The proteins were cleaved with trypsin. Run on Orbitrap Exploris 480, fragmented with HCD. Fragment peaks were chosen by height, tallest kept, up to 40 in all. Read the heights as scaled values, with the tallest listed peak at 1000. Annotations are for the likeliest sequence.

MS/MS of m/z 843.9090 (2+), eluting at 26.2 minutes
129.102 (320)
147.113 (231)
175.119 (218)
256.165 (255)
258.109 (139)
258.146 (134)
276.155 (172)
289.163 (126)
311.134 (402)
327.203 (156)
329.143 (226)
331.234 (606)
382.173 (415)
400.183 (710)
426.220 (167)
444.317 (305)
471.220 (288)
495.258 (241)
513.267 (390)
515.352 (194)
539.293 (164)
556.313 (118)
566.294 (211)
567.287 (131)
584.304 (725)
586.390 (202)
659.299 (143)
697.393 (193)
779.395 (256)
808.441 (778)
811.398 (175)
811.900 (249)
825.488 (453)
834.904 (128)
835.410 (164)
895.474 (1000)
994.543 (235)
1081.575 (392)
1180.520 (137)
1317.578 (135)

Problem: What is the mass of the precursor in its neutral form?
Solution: The value is 1685.803 Da, the product of (m/z − 1.00728) and 2.

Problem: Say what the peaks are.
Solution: 175.119 y1; 289.163 y2; 426.220 y3; 808.441 y7; 834.904 prec-H2O^2; 835.410 prec-H2O^2+i; 895.474 y8; 994.543 y9; 1081.575 y10

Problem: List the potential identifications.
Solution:
- LSEEM[Oxidation]SVSPATLHNR [confident, 99%]